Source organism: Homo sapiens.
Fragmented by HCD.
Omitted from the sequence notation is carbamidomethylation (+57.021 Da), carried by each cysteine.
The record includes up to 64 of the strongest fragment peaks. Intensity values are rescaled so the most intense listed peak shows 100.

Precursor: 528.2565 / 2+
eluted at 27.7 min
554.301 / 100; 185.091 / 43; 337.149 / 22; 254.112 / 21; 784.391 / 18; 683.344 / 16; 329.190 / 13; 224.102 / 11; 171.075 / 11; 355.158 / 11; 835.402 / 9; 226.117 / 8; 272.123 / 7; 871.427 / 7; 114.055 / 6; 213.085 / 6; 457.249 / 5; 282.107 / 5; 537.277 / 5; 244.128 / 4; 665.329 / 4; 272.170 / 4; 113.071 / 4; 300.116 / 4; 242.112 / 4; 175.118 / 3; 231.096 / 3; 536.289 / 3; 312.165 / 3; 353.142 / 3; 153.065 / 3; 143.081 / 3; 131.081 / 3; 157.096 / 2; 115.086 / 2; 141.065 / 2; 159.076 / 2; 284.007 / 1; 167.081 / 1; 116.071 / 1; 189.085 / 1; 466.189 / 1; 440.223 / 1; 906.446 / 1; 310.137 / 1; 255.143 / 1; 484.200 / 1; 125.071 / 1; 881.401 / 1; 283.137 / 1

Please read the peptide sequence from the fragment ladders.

Taking the precursor at m/z 528.2565 with its charge of 2+, we get a neutral mass of 1054.498 Da.

y ions, from the C-terminus, starting at water plus a proton (19.018):
y1 175.118: +156.100 = R
y2 272.170: +97.052 = P
y3 329.190: +57.020 = G
y4 457.249: +128.059 = Q
y5 554.301: +97.052 = P
y6 683.344: +129.043 = E
y7 784.391: +101.047 = T
y8 871.427: +87.036 = S
What is left from the last y ion to MH+: 184.08 = a gap that could be P + S

For the b series, read from the N-terminus and start from a proton (1.007):
b1 114.055: +113.048 = A with the terminal +42.01
b2 185.091: +71.036 = A
b3 272.123: +87.032 = S
b 881.401: +609.278 = a gap, not read here
Difference between MH+ less water and the last b ion: 156.09 = R

Matched to [+42.0106]-AASTEPQGPR, 1054.504 Da calc.

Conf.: 0.99
What each peak is:
- 175.118: y1
- 272.170: y2
- 329.190: y3
- 457.249: y4
- 554.301: y5
- 683.344: y6
- 784.391: y7
- 871.427: y8
- 114.055: b1
- 185.091: b2
- 272.123: b3
- 881.401: b9
- 255.143: y2-17
- 312.165: y3-17
- 440.223: y4-17
- 537.277: y5-17
- 665.329: y6-18
- 167.081: b2-18
- 254.112: b3-18
- 355.158: b4-18
- 484.200: b5-18
- 157.096: a2
- 244.128: a3
- 131.081: int(AS-28)
- 141.065: int(AS-18)
- 159.076: int(AS)
- 171.075: int(ST-18)
- 189.085: int(ST)
- 213.085: int(TE-18)
- 226.117: int(PQ)
- 231.096: int(TE)
- 283.137: int(PQG)